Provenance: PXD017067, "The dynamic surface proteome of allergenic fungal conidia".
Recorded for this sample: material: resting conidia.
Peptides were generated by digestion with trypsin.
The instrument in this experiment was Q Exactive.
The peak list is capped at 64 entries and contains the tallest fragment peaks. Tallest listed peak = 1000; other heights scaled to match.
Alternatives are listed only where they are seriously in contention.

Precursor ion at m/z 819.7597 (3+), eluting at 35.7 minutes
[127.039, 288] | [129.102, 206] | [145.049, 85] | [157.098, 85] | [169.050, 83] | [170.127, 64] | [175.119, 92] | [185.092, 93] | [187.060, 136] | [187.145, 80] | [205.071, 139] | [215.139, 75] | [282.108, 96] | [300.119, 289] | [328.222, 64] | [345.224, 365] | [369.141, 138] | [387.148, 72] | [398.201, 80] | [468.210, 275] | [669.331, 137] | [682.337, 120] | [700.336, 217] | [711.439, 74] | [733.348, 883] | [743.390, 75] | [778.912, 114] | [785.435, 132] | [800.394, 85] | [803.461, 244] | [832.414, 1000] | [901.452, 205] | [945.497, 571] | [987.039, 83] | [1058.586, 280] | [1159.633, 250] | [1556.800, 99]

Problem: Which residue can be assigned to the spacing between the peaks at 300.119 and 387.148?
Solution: Taking the difference yields 87.029, in agreement with serine (S), residue mass 87.032.

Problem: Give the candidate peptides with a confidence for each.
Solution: SPDSVKWTPDGKTLIVGSEDLGR
Match confidence: very strong

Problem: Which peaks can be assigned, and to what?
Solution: 832.41 y8+ | 733.35 y7+ | 945.50 y9+ | 345.22 y3+ | 300.12 b3+ | 1058.59 y10+ | 468.21 b5-H2O+ | 1159.63 y11+ | 700.34 b13++ | 901.45 b8+ | 369.14 b4-H2O+ | 778.91 y15++ | 282.11 b3-H2O+ | 185.09 b2+ | 175.12 y1+ | 157.10 a2+ | 800.39 b7+ | 187.15 int. TL-CO | 398.20 int. PDGK | 215.14 int. TL | 387.15 b4+ | 328.22 int. TLI

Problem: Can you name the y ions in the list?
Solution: y1, y3, y7, y8, y9, y10, y11 and y15.

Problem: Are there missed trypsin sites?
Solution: 2, on the C-terminal side of K6 and K12.